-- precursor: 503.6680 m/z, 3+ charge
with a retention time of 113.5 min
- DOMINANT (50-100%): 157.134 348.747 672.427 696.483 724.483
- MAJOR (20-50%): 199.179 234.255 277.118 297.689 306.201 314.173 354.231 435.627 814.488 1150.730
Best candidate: RVK[+57.0215]LGLILAEIVK (very low)
Neutral mass: 1507.982 Da
Interpreted peaks: b5-NH3(2+) at 297.689, b5(2+) at 306.201, internal LAE at 314.173, b6-NH3(2+) at 354.231, y6 at 672.427, b6 at 724.483, b10 at 1150.730

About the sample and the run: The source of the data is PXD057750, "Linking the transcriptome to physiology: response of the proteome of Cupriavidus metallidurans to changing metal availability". This sample is of Cupriavidus metallidurans CH34 origin. Sample details: medium: Tris-buffered mineral salt medium with sodium gluconate. Enzyme: trypsin. Run on Orbitrap Exploris 480, fragmented with HCD.